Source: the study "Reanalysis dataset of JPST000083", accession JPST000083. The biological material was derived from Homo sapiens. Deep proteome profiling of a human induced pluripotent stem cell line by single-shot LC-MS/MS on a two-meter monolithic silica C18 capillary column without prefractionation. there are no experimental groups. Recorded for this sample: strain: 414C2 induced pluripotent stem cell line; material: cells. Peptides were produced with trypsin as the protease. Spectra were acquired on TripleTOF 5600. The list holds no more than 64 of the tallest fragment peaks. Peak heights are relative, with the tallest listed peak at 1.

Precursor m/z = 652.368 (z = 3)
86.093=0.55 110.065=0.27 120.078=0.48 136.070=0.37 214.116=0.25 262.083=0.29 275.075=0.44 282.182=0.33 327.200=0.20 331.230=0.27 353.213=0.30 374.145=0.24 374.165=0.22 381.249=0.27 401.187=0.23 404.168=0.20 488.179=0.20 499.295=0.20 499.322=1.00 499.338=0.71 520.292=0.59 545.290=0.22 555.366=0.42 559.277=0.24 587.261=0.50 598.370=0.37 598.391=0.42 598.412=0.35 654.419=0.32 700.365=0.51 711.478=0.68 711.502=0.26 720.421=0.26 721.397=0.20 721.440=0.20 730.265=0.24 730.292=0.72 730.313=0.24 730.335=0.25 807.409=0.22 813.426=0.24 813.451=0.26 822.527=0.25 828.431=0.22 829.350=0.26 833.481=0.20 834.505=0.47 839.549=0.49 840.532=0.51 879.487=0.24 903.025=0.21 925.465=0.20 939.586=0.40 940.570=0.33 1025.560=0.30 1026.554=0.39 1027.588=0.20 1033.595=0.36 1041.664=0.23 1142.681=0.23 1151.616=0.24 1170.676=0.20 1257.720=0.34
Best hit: NC(cam)VNVLITTTQLVPALAK (high, 99%)
Molecular formula: C86H151N23O26S; Backbone bonds with an ion: 9 of 17; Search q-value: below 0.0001; Source protein: Protein phosphatase EYA3 (EYA3, Q99504); Measured neutral mass: 1954.082 Da; Stretches of unproven order: N1-V3, N4-V5, P14-A15, L16-K18
Peak assignments: int PAL = 282.18 | int NVL = 327.20 | y3 = 331.23 | b3 = 374.15 | int LVPA = 381.25 | y5 = 499.32 | b5 = 587.26 | y6 = 598.39 | y7 = 711.48 | b7 = 813.43 | y8 = 839.55 | y9 = 940.57 | y11 = 1142.68